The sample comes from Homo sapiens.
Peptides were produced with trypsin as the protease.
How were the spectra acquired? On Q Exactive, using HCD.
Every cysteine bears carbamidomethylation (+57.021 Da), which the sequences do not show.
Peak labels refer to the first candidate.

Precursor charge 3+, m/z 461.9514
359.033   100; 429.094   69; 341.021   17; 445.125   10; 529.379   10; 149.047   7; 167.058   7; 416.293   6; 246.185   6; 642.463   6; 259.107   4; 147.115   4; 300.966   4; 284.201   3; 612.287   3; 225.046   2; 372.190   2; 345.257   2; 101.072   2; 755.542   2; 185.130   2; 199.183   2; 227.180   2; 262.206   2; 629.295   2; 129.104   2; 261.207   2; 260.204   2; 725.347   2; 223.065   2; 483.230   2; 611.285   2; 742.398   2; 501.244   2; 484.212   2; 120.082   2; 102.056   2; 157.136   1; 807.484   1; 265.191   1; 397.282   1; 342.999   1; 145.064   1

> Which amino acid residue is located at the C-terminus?
Lysine (K)

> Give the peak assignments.
147.115 y(1), 246.185 y(2), 345.257 y(3), 416.293 y(4), 529.379 y(5), 265.191 y(5)²⁺, 642.463 y(6), 755.542 y(7), 145.064 b(2), 259.107 b(3), 372.190 b(4), 501.244 b(5), 629.295 b(6), 129.104 y(1)-H2O, 483.230 b(5)-H2O, 484.212 b(5)-NH3, 611.285 b(6)-H2O, 725.347 b(7)-NH3, 101.072 imm(Q), 102.056 imm(E)

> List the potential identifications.
SGNLEQLLLAVVK - 0.99

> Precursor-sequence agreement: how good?
That is an error of +13.7 ppm, since the calculated m/z is 461.9450.